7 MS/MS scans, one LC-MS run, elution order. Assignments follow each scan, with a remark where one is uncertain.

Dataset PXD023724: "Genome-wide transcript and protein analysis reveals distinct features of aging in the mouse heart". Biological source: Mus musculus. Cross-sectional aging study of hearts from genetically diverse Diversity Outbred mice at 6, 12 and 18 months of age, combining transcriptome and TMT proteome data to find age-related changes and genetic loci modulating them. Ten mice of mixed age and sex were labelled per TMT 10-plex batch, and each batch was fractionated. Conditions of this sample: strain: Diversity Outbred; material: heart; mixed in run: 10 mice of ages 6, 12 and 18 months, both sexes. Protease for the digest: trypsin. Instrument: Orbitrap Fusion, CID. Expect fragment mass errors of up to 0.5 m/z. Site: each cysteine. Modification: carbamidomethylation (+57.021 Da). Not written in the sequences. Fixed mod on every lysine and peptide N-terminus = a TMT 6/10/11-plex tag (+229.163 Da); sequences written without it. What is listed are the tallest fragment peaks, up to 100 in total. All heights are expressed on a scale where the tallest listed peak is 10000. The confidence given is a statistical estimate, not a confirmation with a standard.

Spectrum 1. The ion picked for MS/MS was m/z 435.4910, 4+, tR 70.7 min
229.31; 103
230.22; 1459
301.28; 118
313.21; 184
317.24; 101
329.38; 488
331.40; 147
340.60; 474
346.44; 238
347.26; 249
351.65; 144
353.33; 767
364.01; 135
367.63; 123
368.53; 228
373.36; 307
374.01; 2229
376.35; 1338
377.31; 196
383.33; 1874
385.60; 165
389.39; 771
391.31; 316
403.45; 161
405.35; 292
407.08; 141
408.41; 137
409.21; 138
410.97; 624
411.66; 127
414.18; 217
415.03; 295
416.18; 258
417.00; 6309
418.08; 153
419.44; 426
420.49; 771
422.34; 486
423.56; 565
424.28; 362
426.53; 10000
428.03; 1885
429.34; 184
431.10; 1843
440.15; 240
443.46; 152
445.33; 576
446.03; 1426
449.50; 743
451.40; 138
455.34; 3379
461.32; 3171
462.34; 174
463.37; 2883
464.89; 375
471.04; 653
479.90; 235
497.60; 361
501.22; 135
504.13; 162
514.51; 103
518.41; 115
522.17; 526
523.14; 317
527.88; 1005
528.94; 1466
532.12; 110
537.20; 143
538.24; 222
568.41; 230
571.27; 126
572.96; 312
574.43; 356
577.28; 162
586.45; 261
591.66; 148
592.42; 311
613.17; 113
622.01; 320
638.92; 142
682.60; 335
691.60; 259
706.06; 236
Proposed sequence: VPAANVLSQESK + a calcium ion in place of two protons (+37.947 Da) (site open)
Assignment confidence: strong, 90%
Species: Mus musculus | Observed mass: 1737.935 Da
Explained peaks: [(376.35, "y1+"), (463.37, "y2+"), (329.38, "b1+"), (426.53, "b2+"), (568.41, "b4+"), (431.10, "parent-H2O++++"), (377.31, "y1+ 13C")]

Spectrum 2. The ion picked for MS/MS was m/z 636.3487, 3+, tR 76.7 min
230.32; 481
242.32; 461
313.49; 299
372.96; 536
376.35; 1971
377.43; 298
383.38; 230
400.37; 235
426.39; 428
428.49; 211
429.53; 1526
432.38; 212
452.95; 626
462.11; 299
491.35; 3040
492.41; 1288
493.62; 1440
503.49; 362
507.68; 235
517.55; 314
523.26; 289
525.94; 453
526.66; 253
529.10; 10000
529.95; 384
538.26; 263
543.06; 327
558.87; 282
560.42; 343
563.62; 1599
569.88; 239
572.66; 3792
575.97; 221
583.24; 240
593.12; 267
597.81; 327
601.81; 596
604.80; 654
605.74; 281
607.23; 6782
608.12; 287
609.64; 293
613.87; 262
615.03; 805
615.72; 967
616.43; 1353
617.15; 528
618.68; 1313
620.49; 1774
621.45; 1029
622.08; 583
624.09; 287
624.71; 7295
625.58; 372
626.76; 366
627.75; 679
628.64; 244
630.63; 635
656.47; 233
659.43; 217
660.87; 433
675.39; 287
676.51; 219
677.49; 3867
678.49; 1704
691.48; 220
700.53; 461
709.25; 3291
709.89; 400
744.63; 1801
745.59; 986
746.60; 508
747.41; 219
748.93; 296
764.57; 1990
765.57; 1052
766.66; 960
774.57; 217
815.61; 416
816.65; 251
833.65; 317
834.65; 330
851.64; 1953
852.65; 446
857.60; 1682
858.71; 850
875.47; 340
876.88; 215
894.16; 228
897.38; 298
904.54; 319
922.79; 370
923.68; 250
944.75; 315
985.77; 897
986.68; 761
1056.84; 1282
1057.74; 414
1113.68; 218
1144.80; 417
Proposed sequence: CLLQIQASSGEN(+0.98)K
Assignment confidence: very strong, 99%
Modified residues: deamidation on N12 | Matched intensity: 62% | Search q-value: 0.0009 | Species: Mus musculus | Observed mass: 1906.024 Da
Explained peaks: [(376.35, "y1+"), (491.35, "y2+"), (620.49, "y3+"), (677.49, "y4+"), (764.57, "y5+"), (851.64, "y6+"), (503.49, "b2+"), (616.43, "b3+"), (744.63, "b4+"), (857.60, "b5+"), (429.53, "b5++"), (985.77, "b6+"), (493.62, "b6++"), (1056.84, "b7+"), (529.10, "b7++"), (572.66, "b8++"), (709.25, "b11++"), (563.62, "b8-H2O++"), (607.23, "b9-H2O++"), (377.43, "y1+ 13C"), (492.41, "y2+ 13C"), (678.49, "y4+ 13C"), (745.59, "b4+ 13C"), (765.57, "y5+ 13C"), (852.65, "y6+ 13C"), (858.71, "b5+ 13C"), (1057.74, "b7+ 13C")]

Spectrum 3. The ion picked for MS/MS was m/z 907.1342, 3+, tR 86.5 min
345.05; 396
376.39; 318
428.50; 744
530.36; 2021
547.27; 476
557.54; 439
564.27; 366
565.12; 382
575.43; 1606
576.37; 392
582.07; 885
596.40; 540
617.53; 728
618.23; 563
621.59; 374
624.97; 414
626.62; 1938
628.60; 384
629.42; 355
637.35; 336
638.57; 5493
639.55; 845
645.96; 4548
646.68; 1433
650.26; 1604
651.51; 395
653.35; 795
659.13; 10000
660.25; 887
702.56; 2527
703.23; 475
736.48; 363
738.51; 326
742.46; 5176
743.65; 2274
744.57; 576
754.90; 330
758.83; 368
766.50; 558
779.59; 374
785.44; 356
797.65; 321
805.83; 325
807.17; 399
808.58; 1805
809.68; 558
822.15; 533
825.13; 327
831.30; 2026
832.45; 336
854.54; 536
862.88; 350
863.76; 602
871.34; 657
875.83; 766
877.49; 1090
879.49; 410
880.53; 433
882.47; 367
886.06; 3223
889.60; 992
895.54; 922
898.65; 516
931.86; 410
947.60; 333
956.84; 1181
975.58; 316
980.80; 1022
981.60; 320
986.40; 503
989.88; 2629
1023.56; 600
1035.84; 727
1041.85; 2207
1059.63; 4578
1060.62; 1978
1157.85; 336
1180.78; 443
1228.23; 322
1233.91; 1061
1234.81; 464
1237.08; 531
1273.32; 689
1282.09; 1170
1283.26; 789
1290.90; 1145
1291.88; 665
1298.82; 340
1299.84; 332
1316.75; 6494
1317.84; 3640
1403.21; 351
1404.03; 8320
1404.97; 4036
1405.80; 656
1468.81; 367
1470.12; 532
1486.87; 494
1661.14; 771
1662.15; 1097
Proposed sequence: VVPLP(+15.99)GP(+15.99)P(+15.99)GAAGLP(+15.99)GSP(+15.99)GFP(+15.99)GPQGDR
Assignment confidence: weak, 40%
Observed mass: 2718.381 Da
Explained peaks: [(742.46, "y7+"), (889.60, "y8+"), (1059.63, "y10+"), (530.36, "y10++"), (1316.75, "y13+"), (659.13, "y13++"), (1486.87, "y15+"), (779.59, "y16++"), (956.84, "y20++"), (1041.85, "y22++"), (428.50, "b2+"), (638.57, "b4+"), (808.58, "b6+"), (582.07, "b10++"), (1233.91, "b11+"), (1290.90, "b12+"), (645.96, "b12++"), (1404.03, "b13+"), (702.56, "b13++"), (1661.14, "b16+"), (831.30, "b16++"), (989.88, "b19++"), (1273.32, "b25++"), (1468.81, "y15-H2O+"), (980.80, "b19-H2O++"), (639.55, "b4+ 13C"), (743.65, "y7+ 13C"), (809.68, "b6+ 13C"), (1060.62, "y10+ 13C"), (1234.81, "b11+ 13C"), (1291.88, "b12+ 13C"), (1317.84, "y13+ 13C"), (1404.97, "b13+ 13C")]

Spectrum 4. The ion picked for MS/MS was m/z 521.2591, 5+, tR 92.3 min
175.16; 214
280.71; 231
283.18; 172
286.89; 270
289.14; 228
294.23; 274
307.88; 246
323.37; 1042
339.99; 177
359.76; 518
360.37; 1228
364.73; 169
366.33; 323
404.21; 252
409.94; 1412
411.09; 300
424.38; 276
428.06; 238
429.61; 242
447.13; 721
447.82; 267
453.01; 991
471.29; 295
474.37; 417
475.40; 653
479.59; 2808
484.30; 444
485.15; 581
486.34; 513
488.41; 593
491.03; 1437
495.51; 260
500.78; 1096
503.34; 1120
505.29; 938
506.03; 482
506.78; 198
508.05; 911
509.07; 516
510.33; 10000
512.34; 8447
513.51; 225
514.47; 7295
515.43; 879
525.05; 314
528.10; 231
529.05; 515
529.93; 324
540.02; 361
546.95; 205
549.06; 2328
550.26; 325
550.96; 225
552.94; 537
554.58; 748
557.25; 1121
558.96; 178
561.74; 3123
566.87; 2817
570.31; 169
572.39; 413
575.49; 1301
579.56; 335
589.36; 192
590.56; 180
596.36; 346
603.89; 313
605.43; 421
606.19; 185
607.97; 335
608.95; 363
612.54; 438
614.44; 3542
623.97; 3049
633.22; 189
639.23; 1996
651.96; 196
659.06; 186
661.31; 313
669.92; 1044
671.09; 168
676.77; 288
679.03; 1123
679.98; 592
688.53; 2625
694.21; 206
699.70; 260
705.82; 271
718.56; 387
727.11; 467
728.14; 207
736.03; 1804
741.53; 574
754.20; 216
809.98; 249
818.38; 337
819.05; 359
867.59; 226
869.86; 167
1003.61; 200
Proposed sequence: not identified
Observed mass: 2601.259 Da

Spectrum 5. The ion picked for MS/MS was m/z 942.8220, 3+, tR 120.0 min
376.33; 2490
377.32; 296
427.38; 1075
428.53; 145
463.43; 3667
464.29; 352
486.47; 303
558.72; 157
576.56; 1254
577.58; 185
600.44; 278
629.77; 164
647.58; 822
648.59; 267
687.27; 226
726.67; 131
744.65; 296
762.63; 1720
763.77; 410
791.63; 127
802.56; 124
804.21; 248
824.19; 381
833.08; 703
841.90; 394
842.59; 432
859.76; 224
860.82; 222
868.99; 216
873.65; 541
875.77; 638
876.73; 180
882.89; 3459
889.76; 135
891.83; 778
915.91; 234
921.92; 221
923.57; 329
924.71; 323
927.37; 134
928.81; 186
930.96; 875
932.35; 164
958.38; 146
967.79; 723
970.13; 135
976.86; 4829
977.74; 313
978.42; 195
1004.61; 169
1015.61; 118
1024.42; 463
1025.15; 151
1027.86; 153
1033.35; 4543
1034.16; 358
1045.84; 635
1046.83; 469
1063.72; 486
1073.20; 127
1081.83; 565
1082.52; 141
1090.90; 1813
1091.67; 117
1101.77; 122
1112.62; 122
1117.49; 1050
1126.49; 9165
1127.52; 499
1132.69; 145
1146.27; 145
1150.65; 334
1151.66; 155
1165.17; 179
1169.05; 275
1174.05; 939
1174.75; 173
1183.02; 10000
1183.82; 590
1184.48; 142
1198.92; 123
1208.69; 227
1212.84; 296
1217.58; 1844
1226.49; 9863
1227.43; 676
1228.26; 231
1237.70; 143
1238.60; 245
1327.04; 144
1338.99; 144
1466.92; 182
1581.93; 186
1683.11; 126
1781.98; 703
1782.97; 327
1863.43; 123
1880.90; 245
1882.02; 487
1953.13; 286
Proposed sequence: QQNSN(+0.98)GGFSSTQDTVVALDALSK
Assignment confidence: strong, 95%
Modified residues: deamidation on N5 | Matched intensity: 80% | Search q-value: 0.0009 | Observed mass: 2825.444 Da
Explained peaks: [(376.33, "y1+"), (463.43, "y2+"), (576.56, "y3+"), (647.58, "y4+"), (762.63, "y5+"), (875.77, "y6+"), (1045.84, "y8+"), (882.89, "y15++"), (486.47, "b2+"), (600.44, "b3+"), (1063.72, "b8+"), (1150.65, "b9+"), (1781.98, "b15+"), (1880.90, "b16+"), (976.86, "b17++"), (1033.35, "b18++"), (1090.90, "b19++"), (1126.49, "b20++"), (1183.02, "b21++"), (1226.49, "b22++"), (744.65, "y5-H2O+"), (873.65, "y15-H2O++"), (833.08, "b14-H2O++"), (967.79, "b17-H2O++"), (1081.83, "b19-H2O++"), (1117.49, "b20-H2O++"), (1174.05, "b21-H2O++"), (1217.58, "b22-H2O++"), (377.32, "y1+ 13C"), (464.29, "y2+ 13C"), (577.58, "y3+ 13C"), (648.59, "y4+ 13C"), (763.77, "y5+ 13C"), (876.73, "y6+ 13C"), (1046.83, "y8+ 13C"), (1151.66, "b9+ 13C"), (1782.97, "b15+ 13C")]

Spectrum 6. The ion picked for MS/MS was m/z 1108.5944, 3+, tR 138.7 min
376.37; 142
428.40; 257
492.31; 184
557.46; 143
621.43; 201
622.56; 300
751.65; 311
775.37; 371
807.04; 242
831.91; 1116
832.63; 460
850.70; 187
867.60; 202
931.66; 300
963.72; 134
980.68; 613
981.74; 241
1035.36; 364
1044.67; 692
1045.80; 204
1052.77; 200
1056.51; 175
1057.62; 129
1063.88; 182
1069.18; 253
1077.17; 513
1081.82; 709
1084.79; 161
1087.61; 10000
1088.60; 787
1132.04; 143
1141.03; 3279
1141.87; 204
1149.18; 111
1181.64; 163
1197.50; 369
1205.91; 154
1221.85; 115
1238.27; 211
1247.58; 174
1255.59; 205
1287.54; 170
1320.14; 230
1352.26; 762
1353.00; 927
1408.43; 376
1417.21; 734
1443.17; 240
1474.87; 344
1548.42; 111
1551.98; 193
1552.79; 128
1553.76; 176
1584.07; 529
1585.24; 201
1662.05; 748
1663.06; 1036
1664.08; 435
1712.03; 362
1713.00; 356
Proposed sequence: M(+15.99)DEPNVIPNKPYTEEELVEFVK
Assignment confidence: very strong, 99%
Modified residues: oxidation on M1 | Matched intensity: 26% | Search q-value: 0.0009 | Species: Mus musculus | Observed mass: 3322.761 Da
Explained peaks: [(622.56, "y3+"), (751.65, "y4+"), (850.70, "y5+"), (963.72, "y6+"), (1221.85, "y8+"), (1712.03, "y12+"), (1035.36, "y13++"), (1141.03, "y15++"), (1197.50, "y16++"), (831.91, "y17+++"), (492.31, "b2+"), (621.43, "b3+"), (931.66, "b6+"), (1044.67, "b7+"), (807.04, "b10++"), (1045.80, "b7+ 13C"), (1713.00, "y12+ 13C")]

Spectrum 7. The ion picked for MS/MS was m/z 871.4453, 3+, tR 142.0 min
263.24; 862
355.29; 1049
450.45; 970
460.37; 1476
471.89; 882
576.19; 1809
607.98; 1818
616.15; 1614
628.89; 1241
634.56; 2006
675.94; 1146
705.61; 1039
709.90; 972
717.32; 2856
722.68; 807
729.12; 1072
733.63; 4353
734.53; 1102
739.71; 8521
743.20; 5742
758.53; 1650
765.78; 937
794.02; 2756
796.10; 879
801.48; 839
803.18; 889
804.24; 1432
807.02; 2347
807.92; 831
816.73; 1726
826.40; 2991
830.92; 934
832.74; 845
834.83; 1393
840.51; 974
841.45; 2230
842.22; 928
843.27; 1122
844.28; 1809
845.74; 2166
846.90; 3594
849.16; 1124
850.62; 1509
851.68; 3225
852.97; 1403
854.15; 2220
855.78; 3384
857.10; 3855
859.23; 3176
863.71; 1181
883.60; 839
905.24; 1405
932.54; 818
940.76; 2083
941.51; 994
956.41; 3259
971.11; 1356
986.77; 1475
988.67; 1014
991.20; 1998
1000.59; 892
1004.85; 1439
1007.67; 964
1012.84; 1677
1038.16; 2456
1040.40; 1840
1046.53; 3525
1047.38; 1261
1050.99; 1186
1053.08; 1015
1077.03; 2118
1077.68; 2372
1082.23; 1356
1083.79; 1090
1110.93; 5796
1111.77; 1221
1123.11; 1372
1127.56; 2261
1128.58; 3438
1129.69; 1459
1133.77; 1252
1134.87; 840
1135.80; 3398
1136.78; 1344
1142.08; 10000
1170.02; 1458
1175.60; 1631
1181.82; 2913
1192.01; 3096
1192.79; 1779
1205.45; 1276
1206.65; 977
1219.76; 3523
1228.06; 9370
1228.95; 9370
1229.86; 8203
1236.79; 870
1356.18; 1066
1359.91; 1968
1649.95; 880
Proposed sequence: unassigned
Observed mass: 2611.314 Da